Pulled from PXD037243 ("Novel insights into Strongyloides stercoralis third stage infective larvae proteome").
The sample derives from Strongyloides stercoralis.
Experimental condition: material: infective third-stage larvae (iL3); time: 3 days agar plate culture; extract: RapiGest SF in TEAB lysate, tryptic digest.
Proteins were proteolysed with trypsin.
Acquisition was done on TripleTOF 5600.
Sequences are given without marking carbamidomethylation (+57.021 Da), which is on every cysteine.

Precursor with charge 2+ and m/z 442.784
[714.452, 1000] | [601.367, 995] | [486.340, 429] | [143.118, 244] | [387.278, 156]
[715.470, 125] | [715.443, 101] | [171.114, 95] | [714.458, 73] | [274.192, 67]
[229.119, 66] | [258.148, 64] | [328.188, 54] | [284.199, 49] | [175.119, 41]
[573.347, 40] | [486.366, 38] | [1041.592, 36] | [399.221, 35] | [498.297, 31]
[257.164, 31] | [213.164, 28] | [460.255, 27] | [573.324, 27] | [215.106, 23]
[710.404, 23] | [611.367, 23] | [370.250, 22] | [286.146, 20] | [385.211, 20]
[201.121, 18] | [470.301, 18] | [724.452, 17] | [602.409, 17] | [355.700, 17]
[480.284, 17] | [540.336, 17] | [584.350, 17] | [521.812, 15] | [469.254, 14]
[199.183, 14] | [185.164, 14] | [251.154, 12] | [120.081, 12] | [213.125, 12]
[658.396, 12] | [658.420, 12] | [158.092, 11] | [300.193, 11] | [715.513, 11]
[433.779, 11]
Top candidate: GIIDVLVR
Conf.: 0.99
PTMs: none | Elemental formula: C40H73N11O11 | Calculated monoisotopic mass: 883.5491 Da | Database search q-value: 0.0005 | Precursor neutral mass: 883.553 Da
Labelled peaks: {"a2": 143.12, "y1-NH3": 158.09, "b2": 171.11, "y1": 175.12, "int(ID)": 229.12, "y2-NH3": 257.16, "y2": 274.19, "b3": 284.20, "int(IDV)": 328.19, "y3-NH3": 370.25, "y3": 387.28, "b4": 399.22, "p-H2O²⁺": 433.78, "a5": 470.30, "b5-H2O": 480.28, "y4": 486.34, "b5": 498.30, "y5-NH3": 584.35, "y5": 601.37, "b6": 611.37, "y6": 714.45}